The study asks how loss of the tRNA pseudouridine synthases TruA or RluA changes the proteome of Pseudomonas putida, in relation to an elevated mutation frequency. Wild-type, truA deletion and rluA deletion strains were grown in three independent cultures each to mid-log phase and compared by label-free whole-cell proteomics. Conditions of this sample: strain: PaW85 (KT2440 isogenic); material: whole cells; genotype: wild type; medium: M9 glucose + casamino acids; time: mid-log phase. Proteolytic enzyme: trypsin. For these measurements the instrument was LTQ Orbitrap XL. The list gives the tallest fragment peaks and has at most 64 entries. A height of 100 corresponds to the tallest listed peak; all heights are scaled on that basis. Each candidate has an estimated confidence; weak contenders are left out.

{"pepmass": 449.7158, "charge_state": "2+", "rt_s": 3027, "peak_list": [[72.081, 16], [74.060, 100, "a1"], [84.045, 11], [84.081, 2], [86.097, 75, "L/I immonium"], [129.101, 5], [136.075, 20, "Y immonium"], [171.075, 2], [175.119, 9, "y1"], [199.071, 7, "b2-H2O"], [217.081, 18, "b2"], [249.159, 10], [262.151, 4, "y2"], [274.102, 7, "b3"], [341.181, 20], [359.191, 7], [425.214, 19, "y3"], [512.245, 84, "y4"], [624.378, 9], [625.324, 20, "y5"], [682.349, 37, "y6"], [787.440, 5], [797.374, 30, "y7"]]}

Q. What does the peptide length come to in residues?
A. A total of 8 residues.

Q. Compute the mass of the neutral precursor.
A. It comes to 897.417 Da, via (m/z − 1.00728) × 2.

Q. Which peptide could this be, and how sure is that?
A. TN(deam)GLSYSR - 0.99

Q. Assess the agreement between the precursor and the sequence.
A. Calculation gives m/z 449.7169, hence an error of -2.4 ppm.